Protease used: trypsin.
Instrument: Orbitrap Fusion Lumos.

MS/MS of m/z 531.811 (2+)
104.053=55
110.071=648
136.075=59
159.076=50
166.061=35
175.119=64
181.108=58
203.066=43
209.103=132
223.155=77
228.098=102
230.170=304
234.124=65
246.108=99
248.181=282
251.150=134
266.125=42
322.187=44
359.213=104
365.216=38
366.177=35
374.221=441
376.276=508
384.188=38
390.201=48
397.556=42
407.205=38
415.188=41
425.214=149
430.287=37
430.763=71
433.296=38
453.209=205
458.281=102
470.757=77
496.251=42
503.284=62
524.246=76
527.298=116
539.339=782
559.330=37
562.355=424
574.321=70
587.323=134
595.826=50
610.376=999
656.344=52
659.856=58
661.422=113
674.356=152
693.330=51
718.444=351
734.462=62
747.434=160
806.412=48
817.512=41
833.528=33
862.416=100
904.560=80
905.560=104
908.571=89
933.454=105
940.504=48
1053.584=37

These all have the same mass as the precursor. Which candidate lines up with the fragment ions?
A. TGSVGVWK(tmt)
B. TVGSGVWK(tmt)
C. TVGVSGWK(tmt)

(A)
Number of matched b and y ions: 7 for A, 4 for B and 2 for C.

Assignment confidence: very high
Fragment annotation: b2 159.08 | b3-H2O 228.10 | cleaved tag 230.17 | b3 246.11 | y1 376.28 | b5-H2O 384.19 | y2 562.36 | y3 661.42 | y4 718.44 | y5 817.51